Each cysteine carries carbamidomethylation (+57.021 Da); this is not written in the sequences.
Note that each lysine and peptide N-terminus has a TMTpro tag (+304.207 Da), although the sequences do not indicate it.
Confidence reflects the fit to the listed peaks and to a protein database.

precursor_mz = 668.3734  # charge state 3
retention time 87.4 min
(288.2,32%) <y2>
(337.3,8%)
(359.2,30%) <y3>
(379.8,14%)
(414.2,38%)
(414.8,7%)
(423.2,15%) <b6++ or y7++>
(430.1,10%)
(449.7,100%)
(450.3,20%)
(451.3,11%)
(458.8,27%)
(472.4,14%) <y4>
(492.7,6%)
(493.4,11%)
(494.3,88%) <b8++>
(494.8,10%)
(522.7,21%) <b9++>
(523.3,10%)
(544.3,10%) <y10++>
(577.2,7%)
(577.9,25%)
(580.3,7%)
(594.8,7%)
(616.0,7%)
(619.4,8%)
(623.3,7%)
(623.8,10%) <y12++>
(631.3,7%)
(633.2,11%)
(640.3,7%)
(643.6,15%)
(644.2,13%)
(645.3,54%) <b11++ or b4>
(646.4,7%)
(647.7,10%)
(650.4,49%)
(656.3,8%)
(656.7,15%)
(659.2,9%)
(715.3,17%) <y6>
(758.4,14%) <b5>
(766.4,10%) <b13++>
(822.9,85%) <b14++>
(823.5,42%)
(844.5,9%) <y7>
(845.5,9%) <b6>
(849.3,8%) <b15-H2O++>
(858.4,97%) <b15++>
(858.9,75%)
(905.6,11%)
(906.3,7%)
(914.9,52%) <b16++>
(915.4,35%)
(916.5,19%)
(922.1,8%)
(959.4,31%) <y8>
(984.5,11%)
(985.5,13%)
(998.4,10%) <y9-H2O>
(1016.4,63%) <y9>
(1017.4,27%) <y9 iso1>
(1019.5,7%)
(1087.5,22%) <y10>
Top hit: LAGVLSAAGDEDQLALR (very strong)
Formula: C80[13C]7H148N22[15N]2O29
Monoisotopic mass: 2002.1020 Da
Share of listed intensity explained: 50%
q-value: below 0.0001
Measured neutral mass: 2002.098 Da

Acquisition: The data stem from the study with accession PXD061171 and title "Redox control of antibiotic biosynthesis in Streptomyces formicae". Sample origin: Streptomyces formicae. enzyme=trypsin. The fragmentation method was CID, and the measurements were made on Orbitrap Eclipse. Fragment tolerance: 0.5 m/z.